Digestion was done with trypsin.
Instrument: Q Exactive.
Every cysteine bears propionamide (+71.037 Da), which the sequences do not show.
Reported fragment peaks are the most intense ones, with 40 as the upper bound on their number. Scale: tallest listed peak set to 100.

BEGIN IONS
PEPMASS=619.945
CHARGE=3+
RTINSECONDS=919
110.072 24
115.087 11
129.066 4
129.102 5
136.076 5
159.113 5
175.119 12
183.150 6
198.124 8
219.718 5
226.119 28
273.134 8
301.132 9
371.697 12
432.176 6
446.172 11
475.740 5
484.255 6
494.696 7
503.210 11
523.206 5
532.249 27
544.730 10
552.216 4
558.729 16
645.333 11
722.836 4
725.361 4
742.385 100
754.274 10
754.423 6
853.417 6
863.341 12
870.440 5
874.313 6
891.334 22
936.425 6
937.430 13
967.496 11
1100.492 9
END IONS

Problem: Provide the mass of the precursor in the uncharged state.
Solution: 1856.813 Da, calculated as (m/z − 1.00728) × 3.

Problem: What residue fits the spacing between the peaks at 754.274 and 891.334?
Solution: Subtraction gives 137.060, which matches the residue mass of histidine (H) (137.059).

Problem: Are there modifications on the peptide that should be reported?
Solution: None.

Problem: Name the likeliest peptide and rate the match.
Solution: AGGDNHSDHPQPLGGGGER, probability 0.99

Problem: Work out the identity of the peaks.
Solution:
ion	m/z
H immonium	110.07
b2	129.07
y1	175.12
internal-PQ-CO	198.12
internal-PQ	226.12
y8++	371.70
b9++	446.17
y10-NH3++	475.74
y10++	484.26
b10++	494.70
y6	532.25
b6	552.22
b11++	558.73
y7	645.33
y8-NH3	725.36
y8	742.39
b8	754.27
y9-NH3	853.42
a9	863.34
y9	870.44
b9-NH3	874.31
b9	891.33
y10	967.50

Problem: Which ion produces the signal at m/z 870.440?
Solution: m/z 870.440 is identified as y9, representing the last 9 residues (QPLGGGGER), charge 1+.

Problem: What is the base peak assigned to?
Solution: m/z 742.385 = y8; the last 8 residues (PLGGGGER), charge 1+.

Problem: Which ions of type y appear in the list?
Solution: y1, y6, y7, y8, y9 and y10.